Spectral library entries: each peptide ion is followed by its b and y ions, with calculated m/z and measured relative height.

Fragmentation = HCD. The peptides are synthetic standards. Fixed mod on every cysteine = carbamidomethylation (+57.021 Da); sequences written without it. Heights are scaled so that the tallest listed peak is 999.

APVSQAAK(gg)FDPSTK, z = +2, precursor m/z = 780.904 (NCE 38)
| 147.1128 | 70 | y1,
| 169.0972 | 400 | b2,
| 248.1605 | 190 | y2,
| 268.1656 | 100 | b3,
| 335.1925 | 130 | y3,
| 355.1976 | 60 | b4,
| 432.2453 | 999 | y4,
| 483.2562 | 80 | b5,
| 547.2722 | 100 | y5,
| 554.2933 | 70 | b6,
| 625.3304 | 30 | b7,
| 647.3253 | 60 | y11^2,
| 694.3406 | 150 | y6,
| 745.3859 | 20 | y13^2,
| 867.4683 | 20 | b8,
| 936.4785 | 80 | y7,
| 1007.5156 | 110 | y8,
| 1078.5527 | 130 | y9,
| 1129.5636 | 20 | b10,
| 1206.6113 | 30 | y10,
| 1293.6433 | 130 | y11,
| 1392.7118 | 40 | y12

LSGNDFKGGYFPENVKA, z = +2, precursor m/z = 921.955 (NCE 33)
| 201.1234 | 410 | b2,
| 218.1499 | 999 | y2,
| 258.1448 | 20 | b3,
| 317.2183 | 170 | y3,
| 372.1878 | 90 | b4,
| 431.2613 | 230 | y4,
| 487.2147 | 300 | b5,
| 541.2693 | 30 | y10^2,
| 560.3038 | 50 | y5,
| 605.3168 | 30 | y11^2,
| 634.2831 | 130 | b6,
| 642.3064 | 20 | b12^2,
| 657.3566 | 799 | y6,
| 678.8510 | 50 | y12^2,
| 706.8277 | 60 | b13^2,
| 736.3644 | 30 | y13^2,
| 762.3781 | 150 | b7,
| 763.8492 | 40 | b14^2,
| 804.4250 | 180 | y7,
| 813.3834 | 40 | b15^2,
| 819.3995 | 110 | b8,
| 821.8966 | 80 | y15^2,
| 865.4127 | 120 | y16^2,
| 876.4210 | 90 | b9,
| 967.4883 | 40 | y8,
| 1024.5098 | 90 | y9,
| 1039.4844 | 230 | b10,
| 1081.5312 | 400 | y10,
| 1186.5527 | 549 | b11,
| 1209.6262 | 200 | y11,
| 1356.6947 | 80 | y12,
| 1412.6481 | 100 | b13,
| 1526.6910 | 80 | b14,
| 1625.7594 | 60 | b15,
| 1642.7860 | 40 | y15

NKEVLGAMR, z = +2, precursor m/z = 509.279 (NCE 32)
| 175.1190 | 110 | y1,
| 243.1452 | 180 | b2,
| 372.1878 | 180 | b3,
| 434.2180 | 300 | y4,
| 452.2577 | 200 | y8^2,
| 471.2562 | 90 | b4,
| 547.3021 | 410 | y5,
| 584.3402 | 30 | b5,
| 646.3705 | 629 | y6,
| 775.4131 | 999 | y7